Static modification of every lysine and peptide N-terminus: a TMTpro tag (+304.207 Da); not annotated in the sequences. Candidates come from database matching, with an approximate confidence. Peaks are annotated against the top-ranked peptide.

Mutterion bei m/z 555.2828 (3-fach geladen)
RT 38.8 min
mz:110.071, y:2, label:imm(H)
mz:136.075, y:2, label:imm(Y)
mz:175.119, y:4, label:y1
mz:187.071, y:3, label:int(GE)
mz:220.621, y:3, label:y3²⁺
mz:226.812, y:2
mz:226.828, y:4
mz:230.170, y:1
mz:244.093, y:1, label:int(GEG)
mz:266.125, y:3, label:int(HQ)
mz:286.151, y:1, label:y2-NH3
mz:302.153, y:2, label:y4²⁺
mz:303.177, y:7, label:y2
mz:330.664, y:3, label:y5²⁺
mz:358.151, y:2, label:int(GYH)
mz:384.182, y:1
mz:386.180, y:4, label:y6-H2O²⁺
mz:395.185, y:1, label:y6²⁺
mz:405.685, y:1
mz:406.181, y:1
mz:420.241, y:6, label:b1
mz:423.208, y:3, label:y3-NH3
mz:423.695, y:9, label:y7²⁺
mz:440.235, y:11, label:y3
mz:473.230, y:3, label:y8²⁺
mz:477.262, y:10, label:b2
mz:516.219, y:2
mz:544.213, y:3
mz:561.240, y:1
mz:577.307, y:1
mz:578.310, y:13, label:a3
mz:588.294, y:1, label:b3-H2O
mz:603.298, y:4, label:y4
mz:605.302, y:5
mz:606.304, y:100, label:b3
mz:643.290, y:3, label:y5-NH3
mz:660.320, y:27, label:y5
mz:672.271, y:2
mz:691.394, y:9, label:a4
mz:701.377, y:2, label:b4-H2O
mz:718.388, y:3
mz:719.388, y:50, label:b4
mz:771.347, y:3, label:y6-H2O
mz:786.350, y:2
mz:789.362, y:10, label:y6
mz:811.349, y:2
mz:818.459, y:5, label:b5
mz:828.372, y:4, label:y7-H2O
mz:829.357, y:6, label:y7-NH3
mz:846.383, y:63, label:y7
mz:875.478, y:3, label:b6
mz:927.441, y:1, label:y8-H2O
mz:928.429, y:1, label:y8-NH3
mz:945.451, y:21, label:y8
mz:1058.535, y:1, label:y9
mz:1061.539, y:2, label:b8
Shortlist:
* DGEIVGEGYHQR (99%)
Mods: only the fixed ones; Precursor error: -1.2 ppm; Bond coverage: 11 of 11; Precursor neutral mass: 1662.827 Da; Order not fixed by the main ion series: none

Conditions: The peptides come from proteins digested with trypsin. Spectrometer: Orbitrap Fusion Lumos.